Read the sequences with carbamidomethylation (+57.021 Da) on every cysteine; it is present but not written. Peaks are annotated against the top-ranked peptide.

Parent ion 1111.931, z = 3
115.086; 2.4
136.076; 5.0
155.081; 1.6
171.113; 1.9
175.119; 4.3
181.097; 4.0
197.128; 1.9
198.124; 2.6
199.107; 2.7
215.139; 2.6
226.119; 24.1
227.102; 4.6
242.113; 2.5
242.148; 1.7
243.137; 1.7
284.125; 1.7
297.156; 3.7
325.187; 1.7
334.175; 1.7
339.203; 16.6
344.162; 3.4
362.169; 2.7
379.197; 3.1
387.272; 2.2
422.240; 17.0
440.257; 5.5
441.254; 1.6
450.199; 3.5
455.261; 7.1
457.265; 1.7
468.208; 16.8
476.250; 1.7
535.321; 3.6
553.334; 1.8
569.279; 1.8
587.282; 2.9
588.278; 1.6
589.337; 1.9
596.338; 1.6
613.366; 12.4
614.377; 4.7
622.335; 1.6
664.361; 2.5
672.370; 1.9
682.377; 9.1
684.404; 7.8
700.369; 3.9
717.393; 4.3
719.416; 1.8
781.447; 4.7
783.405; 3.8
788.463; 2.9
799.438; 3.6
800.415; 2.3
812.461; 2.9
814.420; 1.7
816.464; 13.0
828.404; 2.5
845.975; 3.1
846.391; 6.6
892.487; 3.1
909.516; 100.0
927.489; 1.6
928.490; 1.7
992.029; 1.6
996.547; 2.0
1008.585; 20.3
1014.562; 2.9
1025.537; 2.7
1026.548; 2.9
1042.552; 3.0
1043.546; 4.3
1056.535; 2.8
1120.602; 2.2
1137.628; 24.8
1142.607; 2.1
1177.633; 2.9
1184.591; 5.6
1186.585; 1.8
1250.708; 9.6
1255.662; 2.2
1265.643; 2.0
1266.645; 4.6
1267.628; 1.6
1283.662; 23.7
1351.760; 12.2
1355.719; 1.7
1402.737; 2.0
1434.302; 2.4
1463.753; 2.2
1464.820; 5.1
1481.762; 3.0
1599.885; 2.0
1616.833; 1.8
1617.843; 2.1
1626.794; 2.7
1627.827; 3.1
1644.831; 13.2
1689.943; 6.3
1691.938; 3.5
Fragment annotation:
y1: 175.119
y3: 387.272
y5: 613.366
y6: 684.404
y7: 812.461
y8: 909.516
y8 2+: 455.261
y9: 1008.585
y10: 1137.628
y11: 1250.708
y12: 1351.760
y15: 1689.943
b2: 155.081
b3: 242.113
b5: 468.208
b9: 846.391
b11: 1056.535
b12: 1184.591
b13: 1283.662
b15: 1481.762
b16: 1644.831
y5-NH3: 596.338
y8-NH3: 892.487
y10-NH3: 1120.602
b5-H2O: 450.199
b13-H2O: 1265.643
b13-NH3: 1266.645
b15-H2O: 1463.753
a13: 1255.662
a16: 1616.833
PT-CO internal: 171.113
PT-H2O internal: 181.097
VP internal: 197.128
PQ-CO internal: 198.124
PT internal: 199.107
LT internal: 215.139
PQ internal: 226.119
PE internal: 227.102
LQ internal: 242.148
PQA internal: 297.156
QVP internal: 325.187
PLQ internal: 339.203
PTY-H2O internal: 344.162
PTY internal: 362.169
PPPS internal: 379.197
LTLE internal: 457.265
PPPSP internal: 476.250
PLQVP internal: 535.321
PQLTL internal: 553.334
PTYPQ internal: 587.282
PPPSPL internal: 589.337
PQLTLE internal: 682.377
PTYPQL internal: 700.369
immonium Y: 136.076
a16 iso1: 1617.843
Matches:
#1 GPSPEPPPSPLQVPTYPQLTLEVPQAPEVLR - near certain
Formula: C153H241N37O46
Matched intensity: 75%
Neutral mass: 3332.771 Da
Stretches of unproven order: G1-P2, P4-E5, P6-S9, P10-L11, P14-T15, P17-L19, P27-E28, V29-L30

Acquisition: Conditions of this sample: run type: standard. Which fragmentation method? HCD. No biological sample was used; the peptides were synthesised.